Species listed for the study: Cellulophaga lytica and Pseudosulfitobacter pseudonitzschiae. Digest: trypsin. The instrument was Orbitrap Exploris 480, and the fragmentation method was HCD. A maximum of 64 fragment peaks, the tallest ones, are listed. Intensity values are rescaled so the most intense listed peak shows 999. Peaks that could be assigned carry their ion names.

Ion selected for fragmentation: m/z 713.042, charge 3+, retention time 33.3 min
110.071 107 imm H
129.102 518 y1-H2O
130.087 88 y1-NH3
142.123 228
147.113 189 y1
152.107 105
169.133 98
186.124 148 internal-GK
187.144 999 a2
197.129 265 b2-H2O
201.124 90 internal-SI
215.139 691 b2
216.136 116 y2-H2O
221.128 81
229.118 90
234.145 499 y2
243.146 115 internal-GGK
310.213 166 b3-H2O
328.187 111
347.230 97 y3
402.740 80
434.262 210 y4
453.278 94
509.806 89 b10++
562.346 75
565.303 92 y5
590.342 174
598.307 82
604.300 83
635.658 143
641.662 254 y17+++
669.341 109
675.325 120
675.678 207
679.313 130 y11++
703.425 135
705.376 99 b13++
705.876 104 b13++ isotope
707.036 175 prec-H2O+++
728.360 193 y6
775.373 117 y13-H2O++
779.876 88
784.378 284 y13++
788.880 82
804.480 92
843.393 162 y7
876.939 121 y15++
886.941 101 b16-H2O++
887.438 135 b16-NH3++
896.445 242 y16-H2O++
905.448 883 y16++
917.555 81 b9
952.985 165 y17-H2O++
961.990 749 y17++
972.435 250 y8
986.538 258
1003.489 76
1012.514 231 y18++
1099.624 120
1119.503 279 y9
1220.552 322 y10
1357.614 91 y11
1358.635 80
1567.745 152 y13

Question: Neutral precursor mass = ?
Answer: Mass (neutral) 2136.104 Da, computed as (m/z − 1.00728) × 3.

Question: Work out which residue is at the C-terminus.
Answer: It is lysine (K).

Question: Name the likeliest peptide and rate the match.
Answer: LTLGGKPLHTFEDYMSISK
Estimated probability: 0.99